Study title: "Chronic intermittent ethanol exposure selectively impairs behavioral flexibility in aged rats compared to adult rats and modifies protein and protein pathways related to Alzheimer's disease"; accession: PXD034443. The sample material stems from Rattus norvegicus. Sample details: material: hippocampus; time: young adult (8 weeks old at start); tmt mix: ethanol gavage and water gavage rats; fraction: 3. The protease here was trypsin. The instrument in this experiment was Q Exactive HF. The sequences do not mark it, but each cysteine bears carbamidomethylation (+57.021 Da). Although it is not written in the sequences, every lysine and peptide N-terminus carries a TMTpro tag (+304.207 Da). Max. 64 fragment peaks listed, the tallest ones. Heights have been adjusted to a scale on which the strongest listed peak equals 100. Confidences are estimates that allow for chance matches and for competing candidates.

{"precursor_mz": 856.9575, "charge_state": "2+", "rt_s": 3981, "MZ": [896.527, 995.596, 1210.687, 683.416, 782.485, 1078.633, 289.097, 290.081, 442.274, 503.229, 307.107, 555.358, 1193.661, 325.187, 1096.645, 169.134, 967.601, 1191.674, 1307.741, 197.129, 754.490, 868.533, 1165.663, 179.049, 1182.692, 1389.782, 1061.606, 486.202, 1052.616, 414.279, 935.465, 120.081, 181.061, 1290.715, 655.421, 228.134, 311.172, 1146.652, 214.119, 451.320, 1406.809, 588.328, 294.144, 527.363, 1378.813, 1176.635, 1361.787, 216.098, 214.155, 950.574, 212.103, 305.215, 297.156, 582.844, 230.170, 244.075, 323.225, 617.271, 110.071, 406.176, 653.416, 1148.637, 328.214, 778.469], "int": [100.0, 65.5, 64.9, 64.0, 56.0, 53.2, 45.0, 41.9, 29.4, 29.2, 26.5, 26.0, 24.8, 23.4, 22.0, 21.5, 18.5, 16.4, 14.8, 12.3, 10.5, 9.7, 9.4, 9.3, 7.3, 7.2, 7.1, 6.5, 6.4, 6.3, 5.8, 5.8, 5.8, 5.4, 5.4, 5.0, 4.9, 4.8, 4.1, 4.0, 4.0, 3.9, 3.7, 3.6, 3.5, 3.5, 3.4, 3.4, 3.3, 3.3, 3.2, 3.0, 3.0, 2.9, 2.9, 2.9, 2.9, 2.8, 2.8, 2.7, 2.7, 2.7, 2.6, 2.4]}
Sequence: HLQVNVTNPVQC [0.99]
Modified residues: only the fixed ones; Calculated mass: 1711.9000 Da; Share of listed intensity explained: 88%; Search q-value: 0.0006; Protein: Unconventional myosin-Id (Myo1d, Q63357); Residues: 959-970; Taxon: Rattus norvegicus; Cleavage: one end was not made by the enzyme; Stretches of unproven order: none
Labelled peaks:
110.071,imm(H)
169.134,int PV-CO
179.049,y1
197.129,int PV
212.103,int NP
214.119,int VN
216.098,int TN
228.134,int QV
289.097,y2-H2O
290.081,y2-NH3
305.215,whole tag
307.107,y2
311.172,int NPV
325.187,int PVQ
406.176,y3
414.279,a1
442.274,b1
486.202,y4-NH3
503.229,y4
527.363,a2
555.358,b2
617.271,y5
655.421,a3
683.416,b3
754.490,a4
782.485,b4
868.533,a5
896.527,b5
967.601,a6
995.596,b6
1078.633,b7-H2O
1096.645,b7
1182.692,a8
1193.661,b8-NH3
1210.687,b8
1290.715,b9-NH3
1307.741,b9
1378.813,a10
1389.782,b10-NH3
1406.809,b10